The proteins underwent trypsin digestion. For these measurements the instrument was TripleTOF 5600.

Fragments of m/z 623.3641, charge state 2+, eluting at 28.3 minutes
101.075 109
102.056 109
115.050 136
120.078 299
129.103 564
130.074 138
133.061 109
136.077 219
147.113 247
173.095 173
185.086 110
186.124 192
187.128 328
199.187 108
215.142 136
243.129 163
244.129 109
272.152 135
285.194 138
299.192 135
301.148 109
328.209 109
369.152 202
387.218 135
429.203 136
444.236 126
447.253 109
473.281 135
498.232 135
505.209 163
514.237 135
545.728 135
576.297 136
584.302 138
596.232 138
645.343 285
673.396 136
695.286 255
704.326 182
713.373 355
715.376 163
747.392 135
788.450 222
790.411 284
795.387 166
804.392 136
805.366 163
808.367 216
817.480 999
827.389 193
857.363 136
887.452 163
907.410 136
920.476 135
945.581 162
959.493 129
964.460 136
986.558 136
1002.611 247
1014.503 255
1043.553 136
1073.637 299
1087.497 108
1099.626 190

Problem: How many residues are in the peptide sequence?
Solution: It contains 12 residues.

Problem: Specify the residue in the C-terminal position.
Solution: Lysine, i.e. K.

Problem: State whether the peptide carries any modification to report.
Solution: No, there is none to report.

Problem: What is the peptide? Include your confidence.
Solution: TAAGKPFVDVLK
How sure: near certain, 99%

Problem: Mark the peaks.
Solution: 120.08: imm(F); 129.10: y1-H2O; 147.11: y1; 173.10: b2; 244.13: b3; 301.15: b4; 444.24: b9^2; 817.48: y7; 887.45: b9; 945.58: y8; 1002.61: y9; 1073.64: y10; 1099.63: b11